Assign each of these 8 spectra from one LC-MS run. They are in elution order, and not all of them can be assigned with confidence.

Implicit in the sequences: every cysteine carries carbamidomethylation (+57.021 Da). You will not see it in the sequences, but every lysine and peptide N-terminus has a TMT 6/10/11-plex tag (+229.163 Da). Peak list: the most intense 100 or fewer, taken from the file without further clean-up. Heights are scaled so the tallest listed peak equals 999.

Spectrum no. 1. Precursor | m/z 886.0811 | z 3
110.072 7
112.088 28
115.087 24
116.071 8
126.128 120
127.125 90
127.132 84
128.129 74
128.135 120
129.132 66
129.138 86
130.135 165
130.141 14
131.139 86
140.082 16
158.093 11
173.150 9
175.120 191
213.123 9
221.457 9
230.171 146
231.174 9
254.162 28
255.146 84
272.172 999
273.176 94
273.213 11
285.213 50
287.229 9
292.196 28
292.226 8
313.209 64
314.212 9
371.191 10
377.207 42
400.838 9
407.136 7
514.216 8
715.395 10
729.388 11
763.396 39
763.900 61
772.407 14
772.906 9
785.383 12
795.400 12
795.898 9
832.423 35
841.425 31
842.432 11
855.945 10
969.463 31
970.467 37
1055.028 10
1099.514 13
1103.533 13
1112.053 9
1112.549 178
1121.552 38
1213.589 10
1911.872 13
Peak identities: 112.088: immonium R-NH3, 126.128: reporter, 127.125: reporter, 127.132: reporter, 128.129: reporter, 128.135: reporter, 129.132: reporter, 129.138: reporter, 130.135: reporter, 130.141: reporter, 131.139: reporter, 158.093: y1-NH3, 175.120: y1, 230.171: intact tag, 231.174: intact tag+i, 254.162: y2-H2O, 255.146: y2-NH3, 272.172: y2, 273.176: y2+i, 377.207: b1, 514.216: int PTAED, 785.383: y7, 795.400: b10-H3PO4^2, 795.898: b10-H3PO4^2+i, 841.425: b6-CH4SO, 842.432: b6-CH4SO+i, 969.463: y9, 970.467: b7-CH4SO, 1099.514: b8-CH4SO
What it could be:
- M(+15.99)PTQSDEEKS(+79.97)PSPTAEDPR, tentative
- M(+15.99)PTQS(+79.97)DEEKSPSPTAEDPR, doubtful
- M(+15.99)PT(+79.97)QSDEEKSPSPTAEDPR, doubtful
These differ only in where the modification sits.

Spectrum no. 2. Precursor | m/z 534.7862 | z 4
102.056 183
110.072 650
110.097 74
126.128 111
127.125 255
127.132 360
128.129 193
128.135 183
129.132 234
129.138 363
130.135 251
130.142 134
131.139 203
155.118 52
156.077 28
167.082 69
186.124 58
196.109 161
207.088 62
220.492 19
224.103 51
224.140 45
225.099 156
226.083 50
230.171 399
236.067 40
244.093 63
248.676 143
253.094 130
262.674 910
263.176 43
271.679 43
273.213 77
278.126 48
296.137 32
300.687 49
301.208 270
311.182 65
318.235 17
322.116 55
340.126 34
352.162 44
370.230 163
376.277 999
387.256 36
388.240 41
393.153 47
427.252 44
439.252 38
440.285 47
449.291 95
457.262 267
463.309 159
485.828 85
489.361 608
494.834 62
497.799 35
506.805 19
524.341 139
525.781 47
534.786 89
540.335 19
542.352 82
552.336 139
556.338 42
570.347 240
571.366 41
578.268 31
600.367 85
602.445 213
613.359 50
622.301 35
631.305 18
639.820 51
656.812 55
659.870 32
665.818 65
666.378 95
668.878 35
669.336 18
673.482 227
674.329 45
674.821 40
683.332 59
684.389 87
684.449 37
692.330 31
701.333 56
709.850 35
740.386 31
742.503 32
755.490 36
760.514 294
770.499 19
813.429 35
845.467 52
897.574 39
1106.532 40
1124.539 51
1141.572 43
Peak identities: 102.056: immonium E, 110.072: immonium H, 126.128: reporter, 127.125: reporter, 127.132: reporter, 128.129: reporter, 128.135: reporter, 129.132: reporter, 129.138: reporter, 130.135: reporter, 130.142: reporter, 131.139: reporter, 207.088: int HS-H2O, 225.099: int HS, 226.083: int NE-H2O, 230.171: intact tag, 244.093: int NE, 253.094: int DH, 273.213: a1, 278.126: int HSA-H2O, 296.137: int HSA, 301.208: b1, 322.116: int DHS-H2O, 340.126: int DHS, 352.162: int VDH, 370.230: b2-H2O, 376.277: y1, 388.240: b2, 440.285: y6-H2O^2, 449.291: y6^2, 457.262: b3-H3PO4, 489.361: y2, 497.799: y7-H2O^2, 506.805: y7^2, 534.786: precursor^4, 556.338: y8^2, 570.347: b4-H3PO4, 602.445: y3, 613.359: y9^2, 639.820: b10-H3PO4^2, 668.878: y10-H2O^2, 673.482: y4, 683.332: b11-H3PO4^2, 684.389: b5-H3PO4, 742.503: y5-H2O, 760.514: y5, 813.429: b6-H3PO4, 897.574: y6, 1141.572: b9-H3PO4
What it could be:
- ASS(+79.97)LNENVDHSALLK, fairly confident
- AS(+79.97)SLNENVDHSALLK, doubtful
These differ only in where the modification sits.
Chemical formula: C83[13C]8H153N22[15N]2O32P
Theoretical neutral mass: 2135.1029 Da
Share of listed intensity explained: 69%
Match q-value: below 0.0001
Order taken from the database: S3-E6

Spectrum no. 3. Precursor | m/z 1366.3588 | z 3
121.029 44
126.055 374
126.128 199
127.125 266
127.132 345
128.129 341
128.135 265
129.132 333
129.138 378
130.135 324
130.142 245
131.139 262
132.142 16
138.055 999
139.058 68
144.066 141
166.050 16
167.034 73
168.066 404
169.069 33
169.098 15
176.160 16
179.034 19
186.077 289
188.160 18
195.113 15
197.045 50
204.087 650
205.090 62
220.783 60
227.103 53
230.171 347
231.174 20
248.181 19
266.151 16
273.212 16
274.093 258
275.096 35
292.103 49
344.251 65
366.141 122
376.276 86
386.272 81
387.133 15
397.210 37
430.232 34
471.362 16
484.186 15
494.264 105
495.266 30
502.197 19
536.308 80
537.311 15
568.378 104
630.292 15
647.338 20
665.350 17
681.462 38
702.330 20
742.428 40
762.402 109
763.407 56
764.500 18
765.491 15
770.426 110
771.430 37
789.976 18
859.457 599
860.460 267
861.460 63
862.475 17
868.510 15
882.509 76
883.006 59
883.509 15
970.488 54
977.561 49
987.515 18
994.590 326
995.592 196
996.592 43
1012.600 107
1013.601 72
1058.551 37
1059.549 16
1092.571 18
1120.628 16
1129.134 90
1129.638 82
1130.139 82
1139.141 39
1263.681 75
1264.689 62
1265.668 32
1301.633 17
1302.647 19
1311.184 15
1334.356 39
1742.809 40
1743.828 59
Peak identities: 126.128: reporter, 127.125: reporter, 127.132: reporter, 128.129: reporter, 128.135: reporter, 129.132: reporter, 129.138: reporter, 130.135: reporter, 130.142: reporter, 131.139: reporter, 132.142: reporter+i, 230.171: intact tag, 231.174: intact tag+i, 266.151: int PPA, 376.276: y1, 386.272: b1, 387.133: int PEC, 397.210: int PALD, 430.232: y5^2, 471.362: a2, 484.186: int PPEC, 494.264: y6^2, 536.308: y2, 537.311: y2+i, 568.378: b3-H3PO4, 647.338: y3-H2O, 665.350: y3, 681.462: b4-H3PO4, 762.402: y4, 763.407: y4+i, 770.426: int PEKGE, 771.430: int PEKGE+i, 859.457: y5, 860.460: y5+i, 861.460: y5+2i, 862.475: b5-H2O, 882.509: b12-H3PO4^2, 883.006: b12-H3PO4^2+i, 883.509: b12-H3PO4^2+2i, 970.488: y6-NH3, 987.515: y6, 994.590: b7-H3PO4, 995.592: b7-H3PO4+i, 996.592: b7-H3PO4+2i, 1058.551: y7, 1059.549: y7+i, 1092.571: b7, 1129.134: b17-H3PO4^2, 1129.638: b17-H3PO4^2+i, 1130.139: b17-H3PO4^2+2i, 1301.633: y10, 1302.647: y10+i, 1742.809: y14
What it could be:
- RLS(+79.97)LTPDPEKGEPPALDPESQGGEAQPPECK, leaning
- RLSLT(+79.97)PDPEKGEPPALDPESQGGEAQPPECK, doubtful
These differ only in where the modification sits.

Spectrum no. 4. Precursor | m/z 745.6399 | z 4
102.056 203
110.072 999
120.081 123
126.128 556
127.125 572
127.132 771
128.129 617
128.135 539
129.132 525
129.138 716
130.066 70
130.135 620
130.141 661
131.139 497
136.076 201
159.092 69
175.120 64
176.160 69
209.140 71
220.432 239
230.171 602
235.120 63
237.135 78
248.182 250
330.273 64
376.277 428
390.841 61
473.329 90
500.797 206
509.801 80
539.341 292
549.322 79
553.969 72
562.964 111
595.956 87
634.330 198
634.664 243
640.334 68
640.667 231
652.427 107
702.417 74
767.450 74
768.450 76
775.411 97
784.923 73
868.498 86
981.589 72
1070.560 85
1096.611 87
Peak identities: 102.056: immonium E, 110.072: immonium H, 126.128: reporter, 127.125: reporter, 127.132: reporter, 128.129: reporter, 128.135: reporter, 129.132: reporter, 129.138: reporter, 130.135: reporter, 130.141: reporter, 131.139: reporter, 136.076: immonium Y, 159.092: immonium W, 209.140: int HV-CO, 230.171: intact tag, 235.120: int PH, 237.135: int HV, 376.277: y1, 500.797: b5-H3PO4^2, 539.341: y2, 549.322: b6-H3PO4^2, 652.427: y3, 767.450: y4, 775.411: b9-H3PO4^2, 868.498: y5, 981.589: y6, 1096.611: y7
What it could be:
- TKENS(+79.97)PHWEHVDLTDIYK, leaning
- T(+79.97)KENSPHWEHVDLTDIYK, doubtful
These differ only in where the modification sits.

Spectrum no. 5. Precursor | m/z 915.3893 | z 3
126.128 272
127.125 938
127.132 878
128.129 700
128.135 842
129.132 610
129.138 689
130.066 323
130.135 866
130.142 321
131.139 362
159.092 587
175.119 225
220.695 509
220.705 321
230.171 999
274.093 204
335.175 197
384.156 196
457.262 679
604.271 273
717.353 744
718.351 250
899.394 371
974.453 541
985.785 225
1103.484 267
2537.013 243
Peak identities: 126.128: reporter, 127.125: reporter, 127.132: reporter, 128.129: reporter, 128.135: reporter, 129.132: reporter, 129.138: reporter, 130.135: reporter, 130.142: reporter, 131.139: reporter, 159.092: immonium W, 175.119: y1, 230.171: intact tag, 457.262: b3-H3PO4, 604.271: y5, 717.353: y6, 718.351: y6+i, 899.394: b7-H3PO4, 974.453: y9, 1103.484: y10
What it could be:
- SAS(+79.97)PDDDLGSSNWEAADLGNEER, leaning
- S(+79.97)ASPDDDLGSSNWEAADLGNEER, doubtful
These differ only in where the modification sits.

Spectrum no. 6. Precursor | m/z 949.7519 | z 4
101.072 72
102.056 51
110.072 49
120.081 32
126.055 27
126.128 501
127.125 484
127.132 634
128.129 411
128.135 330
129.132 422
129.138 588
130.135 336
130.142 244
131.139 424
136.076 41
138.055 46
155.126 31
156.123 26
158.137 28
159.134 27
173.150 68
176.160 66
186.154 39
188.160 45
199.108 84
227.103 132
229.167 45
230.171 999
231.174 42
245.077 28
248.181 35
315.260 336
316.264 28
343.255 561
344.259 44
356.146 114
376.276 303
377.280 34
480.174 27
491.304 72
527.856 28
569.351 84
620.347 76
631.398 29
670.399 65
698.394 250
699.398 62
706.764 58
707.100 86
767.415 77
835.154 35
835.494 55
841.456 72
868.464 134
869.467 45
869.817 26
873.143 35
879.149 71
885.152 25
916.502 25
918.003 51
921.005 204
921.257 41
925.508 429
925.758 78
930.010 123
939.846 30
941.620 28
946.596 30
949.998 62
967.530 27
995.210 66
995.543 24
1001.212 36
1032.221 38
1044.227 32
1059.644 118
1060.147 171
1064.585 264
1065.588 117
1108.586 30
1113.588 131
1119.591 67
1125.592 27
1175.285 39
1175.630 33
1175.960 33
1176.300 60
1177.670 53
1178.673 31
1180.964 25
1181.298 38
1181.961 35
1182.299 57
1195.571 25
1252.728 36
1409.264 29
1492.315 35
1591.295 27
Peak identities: 101.072: immonium Q, 102.056: immonium E, 120.081: immonium F, 126.128: reporter, 127.125: reporter, 127.132: reporter, 128.129: reporter, 128.135: reporter, 129.132: reporter, 129.138: reporter, 130.135: reporter, 130.142: reporter, 131.139: reporter, 230.171: intact tag, 231.174: intact tag+i, 315.260: a1, 316.264: a1+i, 343.255: b1, 344.259: b1+i, 356.146: int PEE, 376.276: y1, 377.280: y1+i, 491.304: y2, 569.351: b3, 620.347: y3, 631.398: y10^3, 670.399: a4, 698.394: b4, 699.398: b4+i, 706.764: y12^3, 707.100: y12^3+i, 767.415: y4, 835.154: y15^3, 835.494: y15^3+i, 868.464: y5, 869.467: y5+i, 916.502: y17^3, 941.620: int PEKK, 946.596: y10^2, 967.530: y6, 1059.644: y12^2, 1060.147: y12^2+i, 1064.585: y7, 1065.588: y7+i, 1177.670: y8, 1178.673: y8+i, 1195.571: b9-H3PO4, 1409.264: y18-NH3^2
What it could be:
- LPEEPS(+79.97)SEDEQQPEKKLPVTFEDK, tentative
- LPEEPSS(+79.97)EDEQQPEKKLPVTFEDK, tentative
These differ only in where the modification sits.

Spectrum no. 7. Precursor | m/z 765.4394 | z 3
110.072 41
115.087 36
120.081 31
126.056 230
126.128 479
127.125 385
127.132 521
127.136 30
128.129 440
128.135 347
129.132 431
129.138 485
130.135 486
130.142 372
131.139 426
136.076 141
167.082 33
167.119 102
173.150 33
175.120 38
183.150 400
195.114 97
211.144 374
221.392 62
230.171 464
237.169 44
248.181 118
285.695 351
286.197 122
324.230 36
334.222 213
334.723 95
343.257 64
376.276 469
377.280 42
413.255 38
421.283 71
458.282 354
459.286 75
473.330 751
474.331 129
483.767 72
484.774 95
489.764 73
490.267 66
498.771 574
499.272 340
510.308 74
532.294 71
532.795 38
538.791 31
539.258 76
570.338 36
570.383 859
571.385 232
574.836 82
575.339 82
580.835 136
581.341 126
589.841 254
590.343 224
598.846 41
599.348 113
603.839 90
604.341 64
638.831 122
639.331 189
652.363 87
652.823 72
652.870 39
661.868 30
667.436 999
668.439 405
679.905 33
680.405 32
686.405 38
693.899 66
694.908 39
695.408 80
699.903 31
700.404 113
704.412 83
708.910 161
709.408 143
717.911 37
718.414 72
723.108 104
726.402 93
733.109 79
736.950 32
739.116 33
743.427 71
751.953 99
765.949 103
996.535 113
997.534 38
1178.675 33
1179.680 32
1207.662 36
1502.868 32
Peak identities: 126.128: reporter, 127.125: reporter, 127.132: reporter, 127.136: reporter, 128.129: reporter, 128.135: reporter, 129.132: reporter, 129.138: reporter, 130.135: reporter, 130.142: reporter, 131.139: reporter, 167.119: int PP-CO, 183.150: int PI-CO, 195.114: int PP, 211.144: int PI, 230.171: intact tag, 237.169: y2^2, 285.695: y3^2, 286.197: y3^2+i, 324.230: int IPL, 334.222: y4^2, 334.723: y4^2+i, 343.257: b1, 376.276: y1, 377.280: y1+i, 421.283: int PIPL, 458.282: b2, 459.286: b2+i, 473.330: y2, 474.331: y2+i, 498.771: b7-H3PO4^2, 499.272: b7-H3PO4^2+i, 570.383: y3, 571.385: y3+i, 603.839: b9-H3PO4^2, 604.341: b9-H3PO4^2+i, 652.363: b10-H3PO4^2, 652.823: b9^2, 652.870: b10-H3PO4^2+i, 667.436: y4, 668.439: y4+i, 708.910: b11-H3PO4^2, 709.408: b11-H3PO4^2+i, 726.402: b4-NH3, 743.427: b4, 996.535: b7-H3PO4, 997.534: b7-H3PO4+i
What it could be:
- LDERPSS(+79.97)PIPLLPPPK, fairly confident
Chemical formula: C97[13C]8H175N22[15N]2O30P
Theoretical neutral mass: 2293.2853 Da
Share of listed intensity explained: 76%
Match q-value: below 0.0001
Order taken from the database: E3-R4, P5-I9, P10-L12

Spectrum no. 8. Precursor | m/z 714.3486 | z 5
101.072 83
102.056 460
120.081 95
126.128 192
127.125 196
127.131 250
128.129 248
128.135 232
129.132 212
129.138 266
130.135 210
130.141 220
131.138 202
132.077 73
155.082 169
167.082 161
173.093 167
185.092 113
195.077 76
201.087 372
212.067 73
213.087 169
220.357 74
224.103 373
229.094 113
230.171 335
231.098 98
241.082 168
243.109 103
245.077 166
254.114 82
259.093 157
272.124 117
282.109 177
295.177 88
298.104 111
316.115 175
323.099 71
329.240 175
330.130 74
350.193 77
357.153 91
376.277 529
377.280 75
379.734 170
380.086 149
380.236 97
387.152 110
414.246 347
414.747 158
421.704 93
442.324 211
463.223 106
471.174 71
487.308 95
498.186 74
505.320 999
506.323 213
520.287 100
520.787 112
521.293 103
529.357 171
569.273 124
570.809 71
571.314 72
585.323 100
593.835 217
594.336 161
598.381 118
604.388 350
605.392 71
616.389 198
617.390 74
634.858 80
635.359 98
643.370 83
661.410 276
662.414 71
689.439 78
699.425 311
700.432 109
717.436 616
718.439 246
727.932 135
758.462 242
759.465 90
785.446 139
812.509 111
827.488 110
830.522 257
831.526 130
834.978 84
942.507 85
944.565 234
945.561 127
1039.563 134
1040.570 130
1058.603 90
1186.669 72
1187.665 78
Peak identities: 101.072: immonium Q, 102.056: immonium E, 126.128: reporter, 127.125: reporter, 127.131: reporter, 128.129: reporter, 128.135: reporter, 129.132: reporter, 129.138: reporter, 130.135: reporter, 130.141: reporter, 131.138: reporter, 155.082: int PG, 173.093: int AE-CO, 185.092: int PD-CO, 201.087: int AE, 213.087: int PD, 229.094: int NN, 230.171: intact tag, 231.098: int ET, 241.082: int EE-H2O, 243.109: int NQ, 245.077: int DE, 254.114: int AEA-H2O, 259.093: int EE, 272.124: int AEA, 298.104: int EAD-H2O, 316.115: int EAD, 329.240: b1, 330.130: int AEE, 357.153: int NNQ, 376.277: y1, 377.280: y1+i, 379.734: y5^2, 380.086: int PDS(+79.97), 380.236: y5^2+i, 387.152: int AEAD, 414.246: y6-H3PO4^2, 414.747: y6-H3PO4^2+i, 442.324: b2, 487.308: y2-H2O, 505.320: y2, 506.323: y2+i, 520.287: y8-H3PO4^2, 520.787: y8-H3PO4^2+i, 521.293: y8-H3PO4^2+2i, 529.357: b3, 569.273: y8^2, 570.809: y9-H3PO4^2, 571.314: y9-H3PO4^2+i, 598.381: b4-H2O, 604.388: y3, 605.392: y3+i, 616.389: b4, 617.390: b4+i, 661.410: y4, 662.414: y4+i, 689.439: a5, 699.425: b5-H2O, 700.432: b5-H2O+i, 717.436: b5, 718.439: b5+i, 758.462: y5, 759.465: y5+i, 812.509: b6-H2O, 827.488: y6-H3PO4, 830.522: b6, 831.526: b6+i, 942.507: y7-H3PO4, 944.565: b7, 945.561: b7+i, 1039.563: y8-H3PO4, 1040.570: y8-H3PO4+i, 1058.603: b8, 1186.669: b9, 1187.665: b9+i
What it could be:
- VLSSTINNQVAEADEAAEEETPDS(+79.97)PGVEK, confident
Chemical formula: C141[13C]8H242N35[15N]2O61P
Theoretical neutral mass: 3566.6919 Da
Share of listed intensity explained: 83%
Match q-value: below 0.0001
Order taken from the database: V10-T21, P22-S24

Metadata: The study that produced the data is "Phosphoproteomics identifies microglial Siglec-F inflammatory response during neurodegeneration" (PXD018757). Organism: Mus musculus. Conditions of this sample: method: TMT labelled, phosphopeptide enrichment, LC-MS/MS. Proteolysis was carried out with trypsin. The experiment used HCD for fragmentation.